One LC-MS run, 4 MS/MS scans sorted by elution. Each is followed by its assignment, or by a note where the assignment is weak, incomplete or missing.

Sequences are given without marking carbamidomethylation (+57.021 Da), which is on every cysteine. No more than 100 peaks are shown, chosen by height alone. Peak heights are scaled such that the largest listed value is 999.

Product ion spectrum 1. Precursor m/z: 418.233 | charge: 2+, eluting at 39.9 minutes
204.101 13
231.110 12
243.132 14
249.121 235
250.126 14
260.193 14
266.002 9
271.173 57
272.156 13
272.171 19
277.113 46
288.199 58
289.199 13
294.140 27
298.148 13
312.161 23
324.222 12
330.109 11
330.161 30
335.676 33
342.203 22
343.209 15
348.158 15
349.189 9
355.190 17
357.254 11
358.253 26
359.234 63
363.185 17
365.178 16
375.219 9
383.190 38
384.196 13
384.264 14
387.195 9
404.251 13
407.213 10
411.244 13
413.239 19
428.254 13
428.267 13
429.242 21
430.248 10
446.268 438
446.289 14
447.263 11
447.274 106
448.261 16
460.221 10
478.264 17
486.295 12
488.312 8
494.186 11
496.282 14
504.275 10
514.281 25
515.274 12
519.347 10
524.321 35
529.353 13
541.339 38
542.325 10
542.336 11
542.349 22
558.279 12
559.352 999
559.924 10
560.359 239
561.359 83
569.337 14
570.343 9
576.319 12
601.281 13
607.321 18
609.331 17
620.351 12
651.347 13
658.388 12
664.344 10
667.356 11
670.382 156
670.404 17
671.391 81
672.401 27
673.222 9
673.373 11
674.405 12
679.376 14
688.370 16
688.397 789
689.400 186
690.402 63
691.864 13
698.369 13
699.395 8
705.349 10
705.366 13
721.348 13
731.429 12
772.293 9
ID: FEISAIR
Est. probability: 95%
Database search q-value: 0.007
Protein match: Phosphopentomutase (PGM2, Q96G03)
Location: 513-519
Measured neutral mass: 834.451 Da
Residues whose order the peaks leave open: I6-R7
Peak annotations:
288.199  y2
359.234  y3
446.268  y4
559.352  y5
688.397  y6
277.113  b2
271.173  y2-NH3
428.267  y4-H2O
429.242  y4-NH3
541.339  y5-H2O
542.325  y5-NH3
670.382  y6-H2O
249.121  a2
243.132  int. EI
272.156  int. ISA
330.161  int. EIS
250.126  a2 isotope
430.248  y4-NH3 isotope
447.274  y4 isotope
560.359  y5 isotope
561.359  y5 2nd isotope
671.391  y6-H2O isotope
672.401  y6-H2O 2nd isotope
689.400  y6 isotope
690.402  y6 2nd isotope

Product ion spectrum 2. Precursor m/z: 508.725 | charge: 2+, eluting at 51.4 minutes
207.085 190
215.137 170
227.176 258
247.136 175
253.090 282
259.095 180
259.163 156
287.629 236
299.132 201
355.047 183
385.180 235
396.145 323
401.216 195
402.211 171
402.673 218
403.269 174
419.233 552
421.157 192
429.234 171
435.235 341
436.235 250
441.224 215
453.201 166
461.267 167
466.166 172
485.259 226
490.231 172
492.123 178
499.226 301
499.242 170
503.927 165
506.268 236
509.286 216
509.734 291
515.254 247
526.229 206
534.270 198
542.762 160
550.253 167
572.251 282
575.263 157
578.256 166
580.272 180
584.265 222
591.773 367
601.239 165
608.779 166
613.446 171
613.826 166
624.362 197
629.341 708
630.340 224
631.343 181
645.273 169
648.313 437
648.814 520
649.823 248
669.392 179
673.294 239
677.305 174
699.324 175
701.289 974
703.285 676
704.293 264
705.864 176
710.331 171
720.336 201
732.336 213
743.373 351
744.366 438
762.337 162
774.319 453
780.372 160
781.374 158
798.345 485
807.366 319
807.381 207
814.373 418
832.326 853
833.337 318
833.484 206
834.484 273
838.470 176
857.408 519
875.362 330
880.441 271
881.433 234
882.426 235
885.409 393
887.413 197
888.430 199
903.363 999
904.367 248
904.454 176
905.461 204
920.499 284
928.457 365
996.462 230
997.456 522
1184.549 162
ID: unassigned
Measured neutral mass: 1015.435 Da

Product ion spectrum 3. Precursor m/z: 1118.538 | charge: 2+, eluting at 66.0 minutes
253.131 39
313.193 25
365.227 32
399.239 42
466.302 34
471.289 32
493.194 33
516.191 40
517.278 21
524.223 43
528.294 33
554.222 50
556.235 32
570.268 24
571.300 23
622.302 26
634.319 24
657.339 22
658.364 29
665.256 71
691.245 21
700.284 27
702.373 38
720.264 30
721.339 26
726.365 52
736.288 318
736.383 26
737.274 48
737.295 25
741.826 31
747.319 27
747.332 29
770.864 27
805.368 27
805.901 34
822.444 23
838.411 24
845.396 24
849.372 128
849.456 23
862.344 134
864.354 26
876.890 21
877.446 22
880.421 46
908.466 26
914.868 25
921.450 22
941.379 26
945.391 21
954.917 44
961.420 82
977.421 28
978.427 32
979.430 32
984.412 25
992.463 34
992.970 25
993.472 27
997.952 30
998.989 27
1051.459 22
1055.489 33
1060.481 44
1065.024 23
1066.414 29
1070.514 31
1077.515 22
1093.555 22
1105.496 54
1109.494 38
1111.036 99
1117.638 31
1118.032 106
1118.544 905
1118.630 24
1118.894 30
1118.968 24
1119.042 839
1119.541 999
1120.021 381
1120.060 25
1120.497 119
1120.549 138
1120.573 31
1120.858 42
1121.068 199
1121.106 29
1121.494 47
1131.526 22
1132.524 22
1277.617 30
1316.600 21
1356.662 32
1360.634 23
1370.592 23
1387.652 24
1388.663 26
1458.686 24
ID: unidentified
Measured neutral mass: 2235.061 Da

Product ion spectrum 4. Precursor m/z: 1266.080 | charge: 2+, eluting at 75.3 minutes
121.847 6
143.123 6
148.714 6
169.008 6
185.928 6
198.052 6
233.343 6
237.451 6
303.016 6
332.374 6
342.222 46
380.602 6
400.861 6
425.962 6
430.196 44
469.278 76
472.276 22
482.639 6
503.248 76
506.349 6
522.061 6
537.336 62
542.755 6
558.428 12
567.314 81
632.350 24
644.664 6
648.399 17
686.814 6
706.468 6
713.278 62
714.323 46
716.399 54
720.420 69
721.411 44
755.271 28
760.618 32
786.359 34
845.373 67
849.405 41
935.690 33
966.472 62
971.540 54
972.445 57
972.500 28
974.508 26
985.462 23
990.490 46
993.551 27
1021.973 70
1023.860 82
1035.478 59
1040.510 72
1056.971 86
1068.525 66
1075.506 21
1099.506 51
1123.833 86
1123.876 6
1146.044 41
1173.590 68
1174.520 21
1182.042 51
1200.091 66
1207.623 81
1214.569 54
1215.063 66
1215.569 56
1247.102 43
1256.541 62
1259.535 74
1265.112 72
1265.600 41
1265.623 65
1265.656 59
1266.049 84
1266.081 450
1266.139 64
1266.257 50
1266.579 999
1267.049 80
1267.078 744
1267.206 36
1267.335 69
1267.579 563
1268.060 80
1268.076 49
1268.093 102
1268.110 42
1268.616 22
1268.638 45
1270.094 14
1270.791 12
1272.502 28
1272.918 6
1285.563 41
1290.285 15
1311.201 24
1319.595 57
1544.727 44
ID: none found
Measured neutral mass: 2530.145 Da

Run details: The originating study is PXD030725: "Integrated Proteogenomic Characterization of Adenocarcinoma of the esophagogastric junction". Organism: Homo sapiens. Proteins were subjected to digestion with trypsin. Data acquired on autoflex.